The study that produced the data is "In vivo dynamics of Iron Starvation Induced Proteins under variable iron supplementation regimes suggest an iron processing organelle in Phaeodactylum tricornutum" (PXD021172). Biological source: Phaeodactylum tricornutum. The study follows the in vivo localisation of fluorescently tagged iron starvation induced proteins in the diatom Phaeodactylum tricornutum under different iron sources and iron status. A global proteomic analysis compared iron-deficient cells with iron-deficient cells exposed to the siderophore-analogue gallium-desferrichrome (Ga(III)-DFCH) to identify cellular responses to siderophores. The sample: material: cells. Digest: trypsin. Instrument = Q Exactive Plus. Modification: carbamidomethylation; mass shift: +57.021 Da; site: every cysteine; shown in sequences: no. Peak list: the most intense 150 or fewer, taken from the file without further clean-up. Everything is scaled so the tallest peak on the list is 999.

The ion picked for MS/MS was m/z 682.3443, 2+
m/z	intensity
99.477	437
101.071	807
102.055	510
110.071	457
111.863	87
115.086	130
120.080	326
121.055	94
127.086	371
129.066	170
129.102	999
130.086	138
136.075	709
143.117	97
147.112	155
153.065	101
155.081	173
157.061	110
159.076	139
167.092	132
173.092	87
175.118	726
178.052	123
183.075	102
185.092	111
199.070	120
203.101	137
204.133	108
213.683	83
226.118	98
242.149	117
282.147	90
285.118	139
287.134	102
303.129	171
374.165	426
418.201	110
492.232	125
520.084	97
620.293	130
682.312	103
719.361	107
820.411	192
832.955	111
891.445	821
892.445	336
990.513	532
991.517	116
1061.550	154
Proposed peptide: SSQAVATVQTTDR (high)
PTMs: none
Elemental formula: C54H94N18O23
Matched intensity: 43%
Cleavages seen: 8 of 12
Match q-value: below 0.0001
Protein match: Saccharopine dehydrogenase NADP binding domain-containing protein (PHATRDRAFT_41409, B7GE54)
Residues: 1021-1033
Measured neutral mass: 1362.674 Da
Order not fixed by the main ion series: S1-Q3, T10-D12
Peaks accounted for: 101.071 imm Q, 157.061 b2-18, 175.118 y1, 242.149 internal AVA, 285.118 b3-18, 287.134 internal SQA, 303.129 b3, 374.165 b4, 492.232 y4, 620.293 y5, 719.361 y6, 820.411 y7, 891.445 y8, 892.445 y8+i, 990.513 y9, 991.517 y9+i, 1061.550 y10